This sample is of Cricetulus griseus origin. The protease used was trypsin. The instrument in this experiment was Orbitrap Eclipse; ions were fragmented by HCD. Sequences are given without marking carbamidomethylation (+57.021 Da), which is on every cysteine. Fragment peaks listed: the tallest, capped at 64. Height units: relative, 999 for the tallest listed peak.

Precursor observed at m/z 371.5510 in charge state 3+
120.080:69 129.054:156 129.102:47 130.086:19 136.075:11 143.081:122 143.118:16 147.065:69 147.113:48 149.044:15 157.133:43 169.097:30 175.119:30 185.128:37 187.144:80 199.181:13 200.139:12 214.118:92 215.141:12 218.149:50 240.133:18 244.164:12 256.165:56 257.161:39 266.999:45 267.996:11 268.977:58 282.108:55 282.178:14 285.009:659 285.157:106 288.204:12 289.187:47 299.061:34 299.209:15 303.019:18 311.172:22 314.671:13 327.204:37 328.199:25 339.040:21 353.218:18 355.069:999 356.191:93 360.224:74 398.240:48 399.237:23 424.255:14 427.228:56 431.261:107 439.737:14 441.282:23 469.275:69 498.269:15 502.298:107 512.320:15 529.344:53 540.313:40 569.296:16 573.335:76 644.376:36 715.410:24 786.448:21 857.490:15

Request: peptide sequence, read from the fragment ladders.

The precursor ion (m/z 371.5510, charge 3+) has a neutral mass of 1111.631 Da.

y ladder, starting at 19.018 for water plus a proton, read from the C-terminus:
y1 147.113: +128.095 = K
y2 218.149: +71.036 = A
y3 289.187: +71.038 = A
y4 360.224: +71.037 = A
y5 431.261: +71.037 = A
y6 502.298: +71.037 = A
y7 573.335: +71.037 = A
y8 644.376: +71.041 = A
y9 715.410: +71.034 = A
y10 786.448: +71.038 = A
y11 857.490: +71.042 = A
Intact peptide (MH+) less the final y ion: 255.15 = residues not identified by this step

b ions, from the N-terminus, starting at a proton (1.007):
b2 143.081: +142.074 = a gap consistent with A + A
b3 256.165: +113.084 = L/I
b4 327.204: +71.039 = A
b5 398.240: +71.036 = A
b6 469.275: +71.035 = A
b7 540.313: +71.038 = A

These steps get as far as <142.074>LAAAAAAAAAAK, leaving the gaps open. Each L may be isoleucine.

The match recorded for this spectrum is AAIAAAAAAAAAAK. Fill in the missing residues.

142.074 = AA (calculated 142.074)
The whole peptide comes to 1111.635 Da, against 1111.631 measured.

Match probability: 0.99
Peak annotations: 129.10 (y1-H2O), 130.09 (y1-NH3), 143.08 (b2), 147.11 (y1), 200.14 (y2-H2O), 214.12 (AAA internal), 218.15 (y2), 256.17 (b3), 285.16 (AAAA internal), 289.19 (y3), 299.21 (a4), 327.20 (b4), 360.22 (y4), 398.24 (b5), 431.26 (y5), 441.28 (a6), 469.28 (b6), 502.30 (y6), 512.32 (a7), 540.31 (b7), 573.34 (y7), 644.38 (y8), 715.41 (y9), 786.45 (y10), 857.49 (y11)